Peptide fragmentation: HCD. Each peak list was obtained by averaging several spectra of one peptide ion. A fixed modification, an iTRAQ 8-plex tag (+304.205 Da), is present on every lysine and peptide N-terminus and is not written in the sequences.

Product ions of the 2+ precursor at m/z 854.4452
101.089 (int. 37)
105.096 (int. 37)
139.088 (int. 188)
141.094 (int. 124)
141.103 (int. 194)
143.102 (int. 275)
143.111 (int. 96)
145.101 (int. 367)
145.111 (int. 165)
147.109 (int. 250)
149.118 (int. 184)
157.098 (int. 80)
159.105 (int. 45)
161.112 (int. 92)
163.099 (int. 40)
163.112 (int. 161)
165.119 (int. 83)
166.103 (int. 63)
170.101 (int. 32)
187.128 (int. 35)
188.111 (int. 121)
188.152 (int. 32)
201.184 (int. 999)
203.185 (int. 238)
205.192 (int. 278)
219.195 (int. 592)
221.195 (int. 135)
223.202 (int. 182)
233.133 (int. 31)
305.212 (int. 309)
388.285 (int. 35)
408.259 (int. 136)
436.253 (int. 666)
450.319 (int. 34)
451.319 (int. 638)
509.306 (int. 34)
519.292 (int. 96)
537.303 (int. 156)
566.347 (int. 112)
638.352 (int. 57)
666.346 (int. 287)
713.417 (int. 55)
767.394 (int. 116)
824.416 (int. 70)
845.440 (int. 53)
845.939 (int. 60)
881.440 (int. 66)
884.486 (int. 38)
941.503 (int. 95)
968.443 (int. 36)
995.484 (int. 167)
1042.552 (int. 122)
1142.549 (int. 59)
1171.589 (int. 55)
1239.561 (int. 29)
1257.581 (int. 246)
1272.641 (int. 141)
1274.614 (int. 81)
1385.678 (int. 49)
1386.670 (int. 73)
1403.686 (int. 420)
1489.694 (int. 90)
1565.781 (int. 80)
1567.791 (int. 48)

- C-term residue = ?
  Lysine, i.e. K.

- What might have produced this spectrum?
  #1 MTETGGNFDK, 0.99

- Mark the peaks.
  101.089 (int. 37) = none
105.096 (int. 37) = none
139.088 (int. 188) = none
141.094 (int. 124) = none
141.103 (int. 194) = none
143.102 (int. 275) = none
143.111 (int. 96) = none
145.101 (int. 367) = none
145.111 (int. 165) = none
147.109 (int. 250) = none
149.118 (int. 184) = none
157.098 (int. 80) = none
159.105 (int. 45) = none
161.112 (int. 92) = none
163.099 (int. 40) = none
163.112 (int. 161) = none
165.119 (int. 83) = none
166.103 (int. 63) = none
170.101 (int. 32) = none
187.128 (int. 35) = none
188.111 (int. 121) = none
188.152 (int. 32) = none
201.184 (int. 999) = none
203.185 (int. 238) = none
205.192 (int. 278) = none
219.195 (int. 592) = none
221.195 (int. 135) = none
223.202 (int. 182) = none
233.133 (int. 31) = none
305.212 (int. 309) = intact tag
388.285 (int. 35) = none
408.259 (int. 136) = a1
436.253 (int. 666) = b1
450.319 (int. 34) = none
451.319 (int. 638) = y1
509.306 (int. 34) = a2
519.292 (int. 96) = b2-H2O
537.303 (int. 156) = b2
566.347 (int. 112) = y2
638.352 (int. 57) = a3
666.346 (int. 287) = b3
713.417 (int. 55) = y3
767.394 (int. 116) = b4
824.416 (int. 70) = b5
845.440 (int. 53) = precursor-H2O^2
845.939 (int. 60) = precursor-NH3^2
881.440 (int. 66) = b6
884.486 (int. 38) = y5
941.503 (int. 95) = y6
968.443 (int. 36) = none
995.484 (int. 167) = b7
1042.552 (int. 122) = y7
1142.549 (int. 59) = b8
1171.589 (int. 55) = y8
1239.561 (int. 29) = b9-H2O
1257.581 (int. 246) = b9
1272.641 (int. 141) = y9
1274.614 (int. 81) = none
1385.678 (int. 49) = none
1386.670 (int. 73) = none
1403.686 (int. 420) = none
1489.694 (int. 90) = none
1565.781 (int. 80) = none
1567.791 (int. 48) = none